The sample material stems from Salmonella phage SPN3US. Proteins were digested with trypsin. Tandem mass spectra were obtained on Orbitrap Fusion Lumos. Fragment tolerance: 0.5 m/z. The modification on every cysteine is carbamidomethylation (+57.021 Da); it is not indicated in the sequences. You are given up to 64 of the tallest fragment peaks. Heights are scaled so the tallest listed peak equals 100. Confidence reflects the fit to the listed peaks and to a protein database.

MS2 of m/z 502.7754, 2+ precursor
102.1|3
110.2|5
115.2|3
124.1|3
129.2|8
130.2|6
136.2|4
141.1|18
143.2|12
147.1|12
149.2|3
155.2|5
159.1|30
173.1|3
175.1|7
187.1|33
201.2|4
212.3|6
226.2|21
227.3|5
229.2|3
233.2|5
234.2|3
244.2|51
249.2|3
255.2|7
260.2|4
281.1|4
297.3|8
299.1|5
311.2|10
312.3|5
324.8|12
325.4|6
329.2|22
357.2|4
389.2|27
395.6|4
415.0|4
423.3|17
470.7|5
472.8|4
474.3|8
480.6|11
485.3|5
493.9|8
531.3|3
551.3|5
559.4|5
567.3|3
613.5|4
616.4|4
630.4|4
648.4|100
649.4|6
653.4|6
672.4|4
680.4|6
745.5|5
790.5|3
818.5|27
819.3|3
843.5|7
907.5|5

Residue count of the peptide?
It has 9 residues.

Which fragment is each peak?
129.2 → y1-H2O
136.2 → imm(Y)
147.1 → y1
159.1 → a2
187.1 → b2
226.2 → b3-H2O
244.2 → b3
260.2 → y2
324.8 → y5++
329.2 → a4
357.2 → b4
423.3 → y3
474.3 → y8++
551.3 → y4
630.4 → y5-H2O
648.4 → y5
649.4 → y5 iso1
745.5 → b7
818.5 → y7

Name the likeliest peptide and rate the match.
GEGLPQYIK
Estimated probability: 0.99
Alternative assignments: none found

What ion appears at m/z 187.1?
Peak at m/z 187.1, assigned b2: the first 2 residues (GE), charge 1+.

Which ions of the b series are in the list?
b2, b3, b4 and b7.